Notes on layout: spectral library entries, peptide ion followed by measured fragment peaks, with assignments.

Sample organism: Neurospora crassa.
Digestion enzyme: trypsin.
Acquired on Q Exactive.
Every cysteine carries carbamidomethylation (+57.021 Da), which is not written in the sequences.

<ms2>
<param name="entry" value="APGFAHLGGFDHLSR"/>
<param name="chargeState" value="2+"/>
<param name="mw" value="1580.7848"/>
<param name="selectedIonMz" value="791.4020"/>
<mz_values>101.07 110.07 120.08 129.10 130.09 131.12 136.08 136.09 141.10 147.11 155.08 159.09 169.10 175.12 181.11 185.16 201.12 208.11 209.10 223.16 226.12 242.15 251.15 262.15 274.15 290.16 299.17 302.15 308.17 322.19 345.19 356.17 373.19 385.20 390.21 396.20 416.23 424.19 482.25 496.26 510.25 512.29 553.29 569.79 581.28 623.33 627.29 666.37 694.36 755.88 756.38 774.38 799.30 831.41 871.41 888.43 1001.52 1072.40 1087.56 1088.55 1138.58 1209.61 1210.59 1413.68</mz_values>
<intensity_values>89 719 176 315 74 94 196 43 156 108 164 65 122 292 76 77 53 83 258 151 166 107 221 144 84 92 164 220 97 89 220 80 276 72 88 62 93 58 94 68 127 945 99 139 194 128 163 107 122 75 103 62 66 124 93 999 584 62 275 98 309 135 100 72</intensity_values>
<ion>"" "immonium H" "immonium F" "" "" "" "" "" "a2" "" "internal PG" "" "b2" "y1" "internal AH-CO" "" "internal LS" "b3-H2O" "internal AH" "internal HL-CO" "b3" "" "internal HL" "y2" "" "" "" "internal PGF" "internal HLG" "internal AHL" "a4" "internal FAH" "b4" "" "" "" "" "" "" "" "internal PGFAH" "y4" "a6" "y10++" "b6" "internal PGFAHL" "" "a7" "b7" "y14++" "y6-H2O" "y6" "" "y7" "y8-NH3" "y8" "y9" "" "" "" "y10" "y11" "" ""</ion>
</ms2>
P(correct): 0.99

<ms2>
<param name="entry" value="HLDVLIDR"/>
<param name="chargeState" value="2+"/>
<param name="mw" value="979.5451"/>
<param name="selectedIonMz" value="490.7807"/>
<mz_values>101.07 102.06 110.07 112.09 115.09 116.07 120.08 127.09 129.10 130.09 136.08 138.07 140.07 143.12 144.08 147.11 158.09 159.09 169.10 171.09 173.13 175.12 178.13 183.11 185.09 185.16 197.09 197.13 201.12 213.09 213.16 214.12 215.10 223.15 229.12 244.09 244.17 251.15 261.16 273.12 288.20 290.15 328.19 348.17 359.24 366.18 386.20 403.23 420.19 437.21 462.28 474.27 516.31 550.29 585.29 602.33 615.38 637.33 730.41 749.38 766.38 843.49 863.39 880.42</mz_values>
<intensity_values>42 50 999 51 37 46 335 51 211 76 196 60 37 39 47 89 72 50 69 77 40 568 93 32 38 39 39 31 56 37 32 40 54 390 36 30 32 253 32 71 40 47 117 41 80 42 37 48 30 65 76 41 44 52 46 45 206 87 317 43 57 212 29 56</intensity_values>
<ion>"" "" "immonium H" "immonium R-NH3" "" "" "" "" "" "" "" "" "" "" "" "" "y1-NH3" "" "" "" "" "y1" "" "" "" "internal VL-CO" "" "" "internal LD-CO" "" "internal VL" "" "internal DV" "a2" "internal LD" "" "" "b2" "" "y2-NH3" "" "y2" "internal LDV" "b3-H2O" "" "b3" "y3-NH3" "y3" "" "" "" "" "y4" "" "" "" "y5" "" "y6" "" "" "y7" "" ""</ion>
</ms2>
P(correct): 0.99

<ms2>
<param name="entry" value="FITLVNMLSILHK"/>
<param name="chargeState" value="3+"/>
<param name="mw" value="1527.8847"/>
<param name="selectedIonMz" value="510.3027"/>
<mz_values>101.07 104.05 110.07 120.08 128.11 129.10 130.09 136.07 141.10 143.12 147.11 156.08 159.09 171.11 173.13 175.12 183.11 184.07 185.16 187.14 197.13 201.12 213.16 214.12 215.14 228.13 233.16 251.15 258.11 261.16 262.14 266.16 270.18 282.18 284.17 294.18 299.17 324.17 338.14 342.20 357.18 363.18 371.19 397.26 425.24 428.21 453.23 470.26 512.31 513.30 524.27 527.28 541.30 595.34 596.30 597.38 612.37 628.85 640.37 664.38 710.46 714.90 955.54 1054.60</mz_values>
<intensity_values>106 85 175 999 58 159 118 122 54 175 229 54 66 235 111 147 237 161 86 485 55 77 57 60 280 104 457 77 151 79 167 124 54 129 187 54 97 58 61 88 123 90 157 97 59 152 84 119 96 59 86 257 233 61 56 186 69 53 327 142 88 77 94 72</intensity_values>
<ion>"" "immonium M" "immonium H" "immonium F" "" "y1-H2O" "y1-NH3" "" "" "" "y1" "" "" "" "" "" "" "" "" "" "" "" "" "" "" "" "a2" "" "" "b2" "" "y2-H2O" "" "" "y2" "" "" "" "" "" "" "" "" "y3" "" "" "" "" "" "" "" "" "" "" "" "y5" "" "" "" "" "y6" "" "y8" "y9"</ion>
</ms2>
P(correct): 0.99

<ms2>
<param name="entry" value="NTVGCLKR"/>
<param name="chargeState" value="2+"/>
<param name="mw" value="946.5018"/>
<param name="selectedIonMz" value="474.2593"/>
<mz_values>110.07 112.09 115.09 116.07 120.08 127.09 129.07 129.10 143.08 143.12 147.03 147.11 158.09 169.13 170.09 171.08 171.11 173.13 175.12 188.10 197.13 198.09 203.10 212.14 216.10 235.12 269.16 282.47 303.21 317.18 349.42 366.71 415.21 416.30 434.22 467.91 504.25 548.26 549.27 564.26 576.32 583.30 622.81 631.81 633.35 701.32 715.38 732.41 778.34 963.44</mz_values>
<intensity_values>373 47 60 57 282 59 63 226 72 366 42 44 54 109 49 105 197 89 908 210 48 196 60 83 197 54 90 50 47 162 46 55 53 72 88 57 260 248 54 80 77 46 57 203 999 84 65 477 244 52</intensity_values>
<ion>"" "immonium R-NH3" "" "" "" "" "" "" "" "" "" "" "y1-NH3" "" "" "" "" "" "y1" "a2" "" "b2-H2O" "" "" "b2" "" "" "" "y2" "y5++" "" "y6++" "" "y3" "" "" "" "" "" "" "y4" "" "" "" "y5" "" "y6-NH3" "y6" "" ""</ion>
</ms2>
P(correct): 0.99

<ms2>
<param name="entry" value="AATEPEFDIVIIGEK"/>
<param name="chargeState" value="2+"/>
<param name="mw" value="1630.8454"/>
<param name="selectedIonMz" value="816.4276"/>
<mz_values>102.06 115.09 120.08 129.10 130.09 136.08 143.08 147.11 155.08 170.04 171.11 173.09 175.12 185.09 187.07 195.08 199.11 203.10 213.09 226.12 227.10 231.10 231.12 244.13 249.12 284.12 312.12 326.17 327.17 328.19 333.18 338.13 355.16 374.17 376.19 441.20 441.27 446.26 471.19 475.26 489.20 512.27 540.26 559.34 574.29 588.34 602.28 630.35 645.37 658.41 673.35 701.35 702.39 771.50 814.43 886.53 914.54 1029.57 1033.59 1142.65 1152.64 1162.63 1259.69 1354.73</mz_values>
<intensity_values>163 334 145 211 182 93 469 286 134 80 72 83 103 214 75 74 554 218 935 999 553 241 78 528 262 170 112 190 211 110 485 75 339 191 105 568 113 493 134 132 651 85 136 391 177 92 408 122 106 291 90 511 667 171 227 184 257 267 344 88 79 139 363 94</intensity_values>
<ion>"immonium E" "a2" "immonium F" "y1-H2O" "y1-NH3" "" "b2" "y1" "" "" "" "" "" "" "" "" "" "" "" "b3-H2O" "" "" "" "b3" "" "" "" "" "" "internal DIV" "y3" "" "b4-H2O" "internal PEF" "internal FDI" "" "internal DIVI" "y4" "" "internal FDIV" "internal PEFD" "" "" "y5" "" "" "internal PEFDI" "y11++" "" "y6" "" "internal PEFDIV" "" "y7" "" "y8" "" "" "y9" "" "" "y10" "y11" ""</ion>
</ms2>
P(correct): 0.99